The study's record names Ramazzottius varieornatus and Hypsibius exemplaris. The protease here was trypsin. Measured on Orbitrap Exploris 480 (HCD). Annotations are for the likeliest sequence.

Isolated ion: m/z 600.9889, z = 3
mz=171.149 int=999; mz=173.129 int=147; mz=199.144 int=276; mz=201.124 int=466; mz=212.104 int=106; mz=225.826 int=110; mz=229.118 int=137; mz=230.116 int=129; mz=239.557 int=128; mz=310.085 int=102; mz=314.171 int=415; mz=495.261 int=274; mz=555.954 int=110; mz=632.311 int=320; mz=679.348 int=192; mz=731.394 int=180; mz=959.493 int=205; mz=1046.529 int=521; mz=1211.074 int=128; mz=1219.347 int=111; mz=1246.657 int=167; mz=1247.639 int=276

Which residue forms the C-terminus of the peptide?
Lysine, i.e. K.

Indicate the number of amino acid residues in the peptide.
16 residues long.

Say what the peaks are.
- y4, 495.261
- y5 +H, 632.311
- y6 +V, 731.394
- y8 +DL, 959.493
- y9 +S, 1046.529
- y11 +TV, 1246.657
- b2 +VV, 199.144
- b3 +D, 314.171
- y12-NH3++, 679.348
- a2, 171.149
- int(TV-CO), 173.129
- int(TV), 201.124
- int(QT-H2O), 212.104
- int(DI), 229.118
- int(QT), 230.116

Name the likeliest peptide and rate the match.
VVDIQTVSDLVHAYNK
Posterior probability: 99%

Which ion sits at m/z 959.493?
The peak at m/z 959.493 comes from y8, that is, the last 8 residues (DLVHAYNK), charge 1+.